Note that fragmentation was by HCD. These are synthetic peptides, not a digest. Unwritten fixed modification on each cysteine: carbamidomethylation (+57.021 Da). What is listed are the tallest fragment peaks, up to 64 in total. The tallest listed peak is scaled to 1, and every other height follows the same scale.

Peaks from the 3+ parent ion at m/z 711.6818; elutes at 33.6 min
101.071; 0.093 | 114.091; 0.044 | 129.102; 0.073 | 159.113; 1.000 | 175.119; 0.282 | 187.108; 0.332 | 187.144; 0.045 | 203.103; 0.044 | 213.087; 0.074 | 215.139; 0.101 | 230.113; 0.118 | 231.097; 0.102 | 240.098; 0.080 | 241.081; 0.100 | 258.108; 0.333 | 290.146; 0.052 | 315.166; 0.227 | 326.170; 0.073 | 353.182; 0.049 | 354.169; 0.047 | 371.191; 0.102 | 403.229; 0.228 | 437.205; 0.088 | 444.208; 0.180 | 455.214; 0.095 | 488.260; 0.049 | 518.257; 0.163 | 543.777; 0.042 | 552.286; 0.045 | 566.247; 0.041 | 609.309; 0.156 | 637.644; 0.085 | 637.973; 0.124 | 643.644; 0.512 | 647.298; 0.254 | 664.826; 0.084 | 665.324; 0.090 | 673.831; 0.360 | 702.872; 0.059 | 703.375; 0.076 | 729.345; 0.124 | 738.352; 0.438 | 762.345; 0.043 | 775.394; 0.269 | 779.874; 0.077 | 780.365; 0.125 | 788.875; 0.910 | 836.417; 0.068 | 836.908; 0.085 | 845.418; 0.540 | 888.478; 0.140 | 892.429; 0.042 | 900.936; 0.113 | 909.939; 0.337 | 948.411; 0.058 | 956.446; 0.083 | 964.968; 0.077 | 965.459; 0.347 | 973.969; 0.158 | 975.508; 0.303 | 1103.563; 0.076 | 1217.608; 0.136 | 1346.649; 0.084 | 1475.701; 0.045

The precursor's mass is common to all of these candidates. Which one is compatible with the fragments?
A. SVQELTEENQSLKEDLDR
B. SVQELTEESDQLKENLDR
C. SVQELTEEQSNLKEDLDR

Best fit: A
Matched b and y fragment ions: 24 for A, 16 for B and 20 for C.

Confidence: firm, 99%
Ions assigned: {"immonium Q": 101.071, "a2": 159.113, "y1": 175.119, "b2": 187.108, "int. LT-CO": 187.144, "int. TE-CO": 203.103, "int. TE-H2O": 213.087, "int. LT": 215.139, "int. QE-CO": 230.113, "int. TE": 231.097, "int. QE-H2O": 240.098, "int. QE": 258.108, "y2": 290.146, "b3": 315.166, "int. QEL-H2O": 353.182, "int. QEL": 371.191, "y3": 403.229, "b4": 444.208, "y8++": 488.260, "y4": 518.257, "y9-NH3++": 543.777, "y9++": 552.286, "y10++": 609.309, "y5": 647.298, "y11-H2O++": 664.826, "y11-H2O++ iso1": 665.324, "y11++": 673.831, "y12-H2O++": 729.345, "y12++": 738.352, "y6": 775.394, "y13-H2O++": 779.874, "y13-NH3++": 780.365, "y13++": 788.875, "y14-H2O++": 836.417, "y14-NH3++": 836.908, "y14++": 845.418, "y7": 888.478, "y15-H2O++": 900.936, "y15++": 909.939, "y16-H2O++": 964.968, "y16-NH3++": 965.459, "y16++": 973.969, "y8": 975.508, "y9": 1103.563, "y10": 1217.608, "y11": 1346.649, "y12": 1475.701}